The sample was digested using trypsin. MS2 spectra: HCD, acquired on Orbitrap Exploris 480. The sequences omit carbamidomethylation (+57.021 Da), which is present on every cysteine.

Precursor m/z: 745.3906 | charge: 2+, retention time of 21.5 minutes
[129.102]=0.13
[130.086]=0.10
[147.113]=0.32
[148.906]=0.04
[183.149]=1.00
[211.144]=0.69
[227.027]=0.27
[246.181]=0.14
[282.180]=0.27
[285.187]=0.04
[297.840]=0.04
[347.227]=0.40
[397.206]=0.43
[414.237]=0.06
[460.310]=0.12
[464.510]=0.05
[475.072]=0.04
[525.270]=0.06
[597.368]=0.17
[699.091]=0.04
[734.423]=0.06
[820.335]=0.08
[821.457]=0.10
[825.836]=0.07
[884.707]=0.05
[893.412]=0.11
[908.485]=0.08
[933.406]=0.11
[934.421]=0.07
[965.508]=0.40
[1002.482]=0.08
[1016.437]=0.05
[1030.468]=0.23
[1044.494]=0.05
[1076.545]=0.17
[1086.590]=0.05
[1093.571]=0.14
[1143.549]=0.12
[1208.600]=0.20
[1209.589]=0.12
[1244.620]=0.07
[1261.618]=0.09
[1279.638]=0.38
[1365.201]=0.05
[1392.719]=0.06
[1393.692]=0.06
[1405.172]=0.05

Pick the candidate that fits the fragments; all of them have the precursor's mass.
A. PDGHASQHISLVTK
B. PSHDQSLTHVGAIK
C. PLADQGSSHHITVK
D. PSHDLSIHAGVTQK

Candidate C.

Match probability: 0.99
Ions assigned: a2 at 183.15 | b2 at 211.14 | b4 at 397.21 | y9 at 965.51 | y3 at 347.23 | y12 at 1279.64 | y1 at 147.11 | b3 at 282.18 | b10 at 1030.47 | y11 at 1208.60 | y5 at 597.37 | y10-NH3 at 1076.55 | y10 at 1093.57 | y2 at 246.18 | y1-H2O at 129.10 | y4 at 460.31 | b11 at 1143.55 | b9 at 893.41 | y7 at 821.46 | y1-NH3 at 130.09 | y12-H2O at 1261.62 | y8 at 908.49 | y13 at 1392.72 | b5 at 525.27 | y6 at 734.42